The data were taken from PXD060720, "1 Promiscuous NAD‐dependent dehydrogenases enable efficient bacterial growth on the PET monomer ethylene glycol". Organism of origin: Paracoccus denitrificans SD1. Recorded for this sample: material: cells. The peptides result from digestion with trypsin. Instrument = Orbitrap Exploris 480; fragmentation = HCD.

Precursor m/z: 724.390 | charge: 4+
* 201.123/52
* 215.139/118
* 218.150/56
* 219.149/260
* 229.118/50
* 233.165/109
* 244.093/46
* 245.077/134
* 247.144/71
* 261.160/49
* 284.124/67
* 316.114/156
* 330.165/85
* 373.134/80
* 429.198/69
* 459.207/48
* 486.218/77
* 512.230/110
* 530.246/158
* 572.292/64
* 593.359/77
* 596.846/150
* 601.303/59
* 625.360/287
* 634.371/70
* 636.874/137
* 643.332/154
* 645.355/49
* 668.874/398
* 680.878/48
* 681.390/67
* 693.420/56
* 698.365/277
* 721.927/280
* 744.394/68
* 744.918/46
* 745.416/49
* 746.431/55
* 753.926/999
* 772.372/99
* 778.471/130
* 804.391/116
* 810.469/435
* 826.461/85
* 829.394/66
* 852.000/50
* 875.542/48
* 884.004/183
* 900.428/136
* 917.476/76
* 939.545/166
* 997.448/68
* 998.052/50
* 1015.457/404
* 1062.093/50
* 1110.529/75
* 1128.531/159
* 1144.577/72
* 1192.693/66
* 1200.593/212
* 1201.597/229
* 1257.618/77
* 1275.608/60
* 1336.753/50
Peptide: TLDEAIEGADLFLGLSGPGVLKPHM[+15.9949]VAK
Conf.: confident, 99%
Mods: oxidation on M25; Formula: C130H212N32O40S; Calculated monoisotopic mass: 2893.5259 Da; Share of listed intensity explained: 79%; Backbone bonds with an ion: 19 of 27; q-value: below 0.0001; Protein match: Malate dehydrogenase (Oxaloacetate-decarboxylating) (NADP(+))., Phosphate acetyltransferase (Pden_2224, A1B472); Position in protein: 252-279; Taxon: Paracoccus denitrificans; Residues whose order the peaks leave open: T1-L2, G14-L15, P18-V20, P23-V26, A27-K28
Matched peaks:
* 201.123/52 (y2-NH3+)
* 215.139/118 (b2+)
* 218.150/56 (y2+)
* 219.149/260 (none)
* 229.118/50 (internal LD)
* 233.165/109 (internal LF-CO)
* 244.093/46 (internal GAD)
* 245.077/134 (internal DE)
* 247.144/71 (none)
* 261.160/49 (internal LF)
* 284.124/67 (none)
* 316.114/156 (internal DEA)
* 330.165/85 (b3+)
* 373.134/80 (internal EGAD)
* 429.198/69 (internal LDEA)
* 459.207/48 (b4+)
* 486.218/77 (none)
* 512.230/110 (b5-H2O+)
* 530.246/158 (b5+)
* 572.292/64 (none)
* 593.359/77 (y12-CH4SO++)
* 596.846/150 (y11++)
* 601.303/59 (none)
* 625.360/287 (y12++)
* 634.371/70 (y6-CH4SO+)
* 636.874/137 (y13-CH4SO++)
* 643.332/154 (b6+)
* 645.355/49 (none)
* 668.874/398 (y13++)
* 680.878/48 (none)
* 681.390/67 (none)
* 693.420/56 (none)
* 698.365/277 (y6+)
* 721.927/280 (y15-CH4SO++)
* 744.394/68 (none)
* 744.918/46 (y15-H2O++)
* 745.416/49 (y15-NH3++)
* 746.431/55 (none)
* 753.926/999 (y15++)
* 772.372/99 (b7+)
* 778.471/130 (y16-CH4SO++)
* 804.391/116 (none)
* 810.469/435 (y16++)
* 826.461/85 (y7+)
* 829.394/66 (b8+)
* 852.000/50 (y17-CH4SO++)
* 875.542/48 (y8-CH4SO+)
* 884.004/183 (y17++)
* 900.428/136 (b9+)
* 917.476/76 (none)
* 939.545/166 (y8+)
* 997.448/68 (b10-H2O+)
* 998.052/50 (y19++)
* 1015.457/404 (b10+)
* 1062.093/50 (y21++)
* 1110.529/75 (b11-H2O+)
* 1128.531/159 (b11+)
* 1144.577/72 (none)
* 1192.693/66 (y11+)
* 1200.593/212 (none)
* 1201.597/229 (none)
* 1257.618/77 (none)
* 1275.608/60 (b12+)
* 1336.753/50 (y13+)